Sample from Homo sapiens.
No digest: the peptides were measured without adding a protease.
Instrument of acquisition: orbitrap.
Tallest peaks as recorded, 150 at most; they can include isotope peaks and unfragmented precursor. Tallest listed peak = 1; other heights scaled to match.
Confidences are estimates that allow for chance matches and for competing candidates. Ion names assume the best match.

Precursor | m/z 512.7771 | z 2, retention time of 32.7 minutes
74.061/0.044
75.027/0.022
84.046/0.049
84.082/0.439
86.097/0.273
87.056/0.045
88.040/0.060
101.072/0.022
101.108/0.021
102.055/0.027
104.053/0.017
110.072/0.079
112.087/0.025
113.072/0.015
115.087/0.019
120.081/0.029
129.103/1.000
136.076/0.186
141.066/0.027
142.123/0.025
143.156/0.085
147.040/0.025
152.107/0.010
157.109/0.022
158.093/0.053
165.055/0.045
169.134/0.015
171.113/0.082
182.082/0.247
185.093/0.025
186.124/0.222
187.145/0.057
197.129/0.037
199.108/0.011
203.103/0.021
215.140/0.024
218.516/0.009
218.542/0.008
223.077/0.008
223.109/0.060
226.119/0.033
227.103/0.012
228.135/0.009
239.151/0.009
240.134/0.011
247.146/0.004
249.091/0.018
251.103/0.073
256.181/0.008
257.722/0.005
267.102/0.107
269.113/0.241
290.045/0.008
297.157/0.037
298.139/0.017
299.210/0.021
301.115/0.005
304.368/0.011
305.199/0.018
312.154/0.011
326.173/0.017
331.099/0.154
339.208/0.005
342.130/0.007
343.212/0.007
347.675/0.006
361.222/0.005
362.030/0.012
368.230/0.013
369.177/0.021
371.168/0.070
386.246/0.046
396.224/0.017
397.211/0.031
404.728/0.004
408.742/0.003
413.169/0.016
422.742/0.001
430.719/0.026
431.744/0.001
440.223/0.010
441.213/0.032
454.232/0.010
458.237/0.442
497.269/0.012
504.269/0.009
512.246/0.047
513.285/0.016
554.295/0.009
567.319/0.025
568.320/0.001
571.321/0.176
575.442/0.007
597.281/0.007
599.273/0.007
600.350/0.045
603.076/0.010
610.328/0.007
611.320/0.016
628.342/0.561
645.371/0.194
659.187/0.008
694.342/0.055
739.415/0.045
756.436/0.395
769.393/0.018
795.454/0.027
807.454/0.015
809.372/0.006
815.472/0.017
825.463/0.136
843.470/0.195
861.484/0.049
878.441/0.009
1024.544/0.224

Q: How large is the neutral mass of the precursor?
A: The expression (m/z − 1.00728) × 2 evaluates to 1023.540 Da.

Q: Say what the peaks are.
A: y1 +Y at 182.082, y2 +S at 269.113, y3 +K at 397.211, y4 +G at 454.232, y5 +L at 567.319, b2 +RV at 256.181, b3 +S at 343.212, b4 +D at 458.237, b5 +L at 571.321, b6 +G at 628.342, b7 +K at 756.436, b8 +S at 843.470, y2-H2O at 251.103, b2-NH3 at 239.151, b4-H2O at 440.223, b4-NH3 at 441.213, b5-NH3 at 554.295, b6-H2O at 610.328, b6-NH3 at 611.320, b7-NH3 at 739.415, b8-H2O at 825.463, a6 at 600.350, a8 at 815.472, precursor at 1024.544, int LG at 171.113, int GK at 186.124, int LGK at 299.210, imm K-NH3 at 84.082, imm L/I at 86.097, imm D at 88.040, imm K at 101.108, imm R-NH3 at 112.087, imm Y at 136.076, y5 13C at 568.320

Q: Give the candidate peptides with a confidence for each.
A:
1. RVSDLGKSY - near certain